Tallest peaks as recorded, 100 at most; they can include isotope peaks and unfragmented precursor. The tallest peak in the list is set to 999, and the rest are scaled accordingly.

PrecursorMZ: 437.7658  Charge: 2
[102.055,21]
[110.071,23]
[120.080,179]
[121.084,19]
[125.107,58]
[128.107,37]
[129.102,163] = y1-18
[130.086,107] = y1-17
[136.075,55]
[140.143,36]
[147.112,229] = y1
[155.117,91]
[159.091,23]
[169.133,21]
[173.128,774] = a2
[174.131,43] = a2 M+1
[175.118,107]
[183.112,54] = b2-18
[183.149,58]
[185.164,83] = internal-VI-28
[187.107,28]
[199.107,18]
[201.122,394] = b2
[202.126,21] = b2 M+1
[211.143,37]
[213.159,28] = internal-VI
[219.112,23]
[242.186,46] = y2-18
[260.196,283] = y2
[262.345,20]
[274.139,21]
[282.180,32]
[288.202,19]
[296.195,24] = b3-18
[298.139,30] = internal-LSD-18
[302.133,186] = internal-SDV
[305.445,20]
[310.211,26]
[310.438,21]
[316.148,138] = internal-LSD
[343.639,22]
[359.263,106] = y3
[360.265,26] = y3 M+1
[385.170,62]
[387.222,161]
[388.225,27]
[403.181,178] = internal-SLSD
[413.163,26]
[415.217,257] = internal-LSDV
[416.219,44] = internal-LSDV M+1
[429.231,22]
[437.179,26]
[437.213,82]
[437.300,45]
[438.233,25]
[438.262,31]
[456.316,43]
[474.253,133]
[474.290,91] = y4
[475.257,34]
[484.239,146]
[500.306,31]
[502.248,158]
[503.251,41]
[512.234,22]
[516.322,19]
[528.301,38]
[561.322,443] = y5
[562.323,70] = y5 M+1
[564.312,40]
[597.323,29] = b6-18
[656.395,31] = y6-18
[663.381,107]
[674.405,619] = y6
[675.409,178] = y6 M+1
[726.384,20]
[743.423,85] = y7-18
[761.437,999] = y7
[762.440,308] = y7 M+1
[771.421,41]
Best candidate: LSLSDVIK (99%)
Calculated monoisotopic mass: 873.5171 Da; Precursor error: -0.1 ppm; Share of listed intensity explained: 72%; Precursor neutral mass: 873.517 Da; Order not shown by the fragments: none

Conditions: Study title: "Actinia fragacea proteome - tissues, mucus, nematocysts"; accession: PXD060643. The sample was sourced from Actinia fragacea. Sample details: material: nematocysts; extract: SDT buffer protein extract, trypsin digest. Enzyme: trypsin. Acquired on Q Exactive HF.